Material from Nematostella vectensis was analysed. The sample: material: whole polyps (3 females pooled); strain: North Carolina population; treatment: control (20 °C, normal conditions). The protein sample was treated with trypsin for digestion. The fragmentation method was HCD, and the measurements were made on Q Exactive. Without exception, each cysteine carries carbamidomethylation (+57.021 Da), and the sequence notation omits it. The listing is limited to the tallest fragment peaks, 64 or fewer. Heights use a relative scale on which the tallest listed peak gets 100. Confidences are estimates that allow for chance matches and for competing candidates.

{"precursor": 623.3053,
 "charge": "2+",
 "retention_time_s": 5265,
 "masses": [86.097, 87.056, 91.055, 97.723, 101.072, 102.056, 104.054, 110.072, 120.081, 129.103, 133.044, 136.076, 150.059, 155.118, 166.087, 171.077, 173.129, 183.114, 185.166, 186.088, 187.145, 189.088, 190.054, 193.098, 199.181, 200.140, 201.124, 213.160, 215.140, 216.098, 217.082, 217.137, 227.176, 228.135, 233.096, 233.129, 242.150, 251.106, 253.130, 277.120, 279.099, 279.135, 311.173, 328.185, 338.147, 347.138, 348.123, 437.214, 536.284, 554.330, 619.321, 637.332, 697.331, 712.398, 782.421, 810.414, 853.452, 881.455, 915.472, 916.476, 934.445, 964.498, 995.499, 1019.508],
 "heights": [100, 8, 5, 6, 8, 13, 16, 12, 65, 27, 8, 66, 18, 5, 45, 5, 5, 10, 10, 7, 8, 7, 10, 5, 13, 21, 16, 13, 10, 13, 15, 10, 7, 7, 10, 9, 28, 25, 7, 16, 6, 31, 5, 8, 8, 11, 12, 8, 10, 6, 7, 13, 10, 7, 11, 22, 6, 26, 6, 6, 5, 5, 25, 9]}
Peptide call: YRFETIANTM, 99%
Elemental formula: C55H84N14O17S; Theoretical neutral mass: 1244.5860 Da; Mass error: +8.1 ppm; Bonds covered: 5 of 9; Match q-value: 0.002; Species: Nematostella vectensis; Precursor neutral mass: 1244.596 Da; Specificity: one end was not made by the enzyme; Residues whose order the peaks leave open: Y1-T5
Assigned peaks: L/I immonium at 86.097; N immonium at 87.056; E immonium at 102.056; M immonium at 104.054; F immonium at 120.081; Y immonium at 136.076; y1 at 150.059; internal AN at 186.088; internal TI-CO at 187.145; internal TI at 215.140; internal NT at 216.098; y2-H2O at 233.096; y2 at 251.106; internal FE at 277.120; y3-H2O at 347.138; y3-NH3 at 348.123; b5 at 697.331; a6 at 782.421; b6 at 810.414; b7 at 881.455; b8 at 995.499